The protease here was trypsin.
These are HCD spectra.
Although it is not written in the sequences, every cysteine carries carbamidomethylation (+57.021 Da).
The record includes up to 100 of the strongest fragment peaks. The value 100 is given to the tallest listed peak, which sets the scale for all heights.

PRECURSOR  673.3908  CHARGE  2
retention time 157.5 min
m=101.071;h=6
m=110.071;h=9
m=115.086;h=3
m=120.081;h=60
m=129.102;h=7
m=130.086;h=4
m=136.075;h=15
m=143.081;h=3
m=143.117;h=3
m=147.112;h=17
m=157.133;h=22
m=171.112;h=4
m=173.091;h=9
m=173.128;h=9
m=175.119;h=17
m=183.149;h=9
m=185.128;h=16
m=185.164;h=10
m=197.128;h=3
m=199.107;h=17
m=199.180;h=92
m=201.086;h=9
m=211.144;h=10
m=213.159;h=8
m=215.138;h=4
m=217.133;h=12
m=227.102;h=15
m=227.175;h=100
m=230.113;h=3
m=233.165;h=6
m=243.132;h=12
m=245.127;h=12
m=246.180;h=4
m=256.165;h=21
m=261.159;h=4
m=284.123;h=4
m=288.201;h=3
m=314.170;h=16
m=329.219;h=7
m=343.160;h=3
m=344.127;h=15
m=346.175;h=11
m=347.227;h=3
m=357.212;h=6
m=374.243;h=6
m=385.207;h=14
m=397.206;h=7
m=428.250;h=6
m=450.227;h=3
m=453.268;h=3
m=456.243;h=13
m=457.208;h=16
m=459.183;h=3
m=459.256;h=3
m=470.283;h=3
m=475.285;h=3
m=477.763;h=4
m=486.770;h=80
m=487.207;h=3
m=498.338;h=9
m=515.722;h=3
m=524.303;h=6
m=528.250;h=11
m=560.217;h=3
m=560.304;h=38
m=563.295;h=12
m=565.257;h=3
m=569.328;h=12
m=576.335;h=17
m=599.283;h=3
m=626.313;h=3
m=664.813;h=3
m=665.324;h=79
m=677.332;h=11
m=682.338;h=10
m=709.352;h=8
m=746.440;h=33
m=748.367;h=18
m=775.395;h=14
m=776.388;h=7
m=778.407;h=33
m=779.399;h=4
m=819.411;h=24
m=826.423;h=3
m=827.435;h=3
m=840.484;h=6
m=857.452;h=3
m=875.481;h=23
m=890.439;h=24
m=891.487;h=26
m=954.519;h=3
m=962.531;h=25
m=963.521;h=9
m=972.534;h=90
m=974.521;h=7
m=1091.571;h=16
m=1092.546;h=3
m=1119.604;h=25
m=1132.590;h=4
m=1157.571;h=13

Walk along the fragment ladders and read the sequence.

The precursor at m/z 673.3908, charge 2+, has a neutral mass of 1344.767 Da.

y ions in order from the C-terminus, measured from water plus a proton (19.018):
y1 147.112: +128.094 = K
y2 246.180: +99.068 = V
y3 347.227: +101.047 = T
y4 475.285: +128.058 = Q
y5 576.335: +101.050 = T
y7 746.440: +170.105 = a gap, perhaps A + V, or G + L/I
y8 875.481: +129.041 = E
y9 972.534: +97.053 = P
y10 1119.604: +147.070 = F
Taking the last y ion from MH+ leaves 226.17 = possibly L/I + L/I

Reading from the N-terminal end, the b series starts at a proton (1.007):
b2 227.175: +226.168 = possibly L/I + L/I
b3 374.243: +147.068 = F

Combined: <gap 226.168>FPE<gap 170.105>TQTVK. These steps give only the mass of each gap.

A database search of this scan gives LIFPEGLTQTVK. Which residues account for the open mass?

226.168: LI, 226.168 by calculation
170.105: GL, 170.106 by calculation
Calculated mass 1344.765 Da; observed 1344.767 Da.

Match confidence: near certain, 99%
Ion assignments: 147.112 y1, 246.180 y2, 347.227 y3, 475.285 y4, 576.335 y5, 746.440 y7, 875.481 y8, 972.534 y9, 486.770 y9++, 1119.604 y10, 560.304 y10++, 227.175 b2, 374.243 b3, 129.102 y1-H2O, 130.086 y1-NH3, 329.219 y3-H2O, 954.519 y9-H2O, 477.763 y9-H2O++, 199.180 a2, 143.117 internal GL-CO, 171.112 internal GL, 197.128 internal LT-H2O, 199.107 internal PE-CO, 215.138 internal LT, 217.133 internal FP-CO, 227.102 internal PE, 230.113 internal TQ, 233.165 internal IF-CO, 245.127 internal FP, 261.159 internal IF, 284.123 internal PEG, 397.206 internal PEGL, 626.313 internal PEGLTQ, 101.071 imm. Q, 120.081 imm. F